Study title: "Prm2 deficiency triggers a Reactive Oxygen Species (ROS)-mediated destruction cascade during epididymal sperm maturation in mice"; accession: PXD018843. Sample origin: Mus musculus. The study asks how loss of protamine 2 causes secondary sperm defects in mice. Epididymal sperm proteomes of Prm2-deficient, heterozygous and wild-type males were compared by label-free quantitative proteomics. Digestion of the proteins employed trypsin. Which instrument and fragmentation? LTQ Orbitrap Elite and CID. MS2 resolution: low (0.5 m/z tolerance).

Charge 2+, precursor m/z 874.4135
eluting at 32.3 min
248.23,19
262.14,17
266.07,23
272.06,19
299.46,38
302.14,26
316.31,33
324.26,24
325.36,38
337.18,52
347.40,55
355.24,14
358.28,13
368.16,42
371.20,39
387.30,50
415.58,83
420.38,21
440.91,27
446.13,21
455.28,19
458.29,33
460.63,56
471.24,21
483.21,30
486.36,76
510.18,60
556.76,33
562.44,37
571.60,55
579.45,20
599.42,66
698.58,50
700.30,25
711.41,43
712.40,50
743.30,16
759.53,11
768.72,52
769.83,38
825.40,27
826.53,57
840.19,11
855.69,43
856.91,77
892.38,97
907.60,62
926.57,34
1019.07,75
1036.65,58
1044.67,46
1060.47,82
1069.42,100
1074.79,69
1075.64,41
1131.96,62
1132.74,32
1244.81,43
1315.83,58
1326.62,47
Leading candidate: EM(ox)VGALSTSSTSAYTAR
Assignment confidence: 0.99
Also possible: nothing close
Modifications: oxidation on M2; Elemental formula: C71H118N20O29S; Backbone bonds with an ion: 6 of 16; Protein match: Outer dynein arm-docking complex subunit 1 (Odad1, Q3UX62); Order not shown by the fragments: E1-G4, T8-S9, S10-Y14, T15-R17
Peak annotations:
248.23,19 "?"
262.14,17 "?"
266.07,23 "?"
272.06,19 "?"
299.46,38 "?"
302.14,26 "?"
316.31,33 "?"
324.26,24 "?"
325.36,38 "?"
337.18,52 "?"
347.40,55 "y3"
355.24,14 "?"
358.28,13 "b3-H2O"
368.16,42 "?"
371.20,39 "?"
387.30,50 "?"
415.58,83 "?"
420.38,21 "?"
440.91,27 "?"
446.13,21 "?"
455.28,19 "?"
458.29,33 "?"
460.63,56 "?"
471.24,21 "?"
483.21,30 "?"
486.36,76 "b5-H2O"
510.18,60 "?"
556.76,33 "?"
562.44,37 "?"
571.60,55 "?"
579.45,20 "?"
599.42,66 "b6-H2O"
698.58,50 "?"
700.30,25 "?"
711.41,43 "?"
712.40,50 "?"
743.30,16 "?"
759.53,11 "?"
768.72,52 "?"
769.83,38 "?"
825.40,27 "?"
826.53,57 "?"
840.19,11 "?"
855.69,43 "?"
856.91,77 "?"
892.38,97 "b9"
907.60,62 "?"
926.57,34 "?"
1019.07,75 "?"
1036.65,58 "?"
1044.67,46 "y10"
1060.47,82 "?"
1069.42,100 "?"
1074.79,69 "?"
1075.64,41 "?"
1131.96,62 "y11"
1132.74,32 "?"
1244.81,43 "y12"
1315.83,58 "y13"
1326.62,47 "?"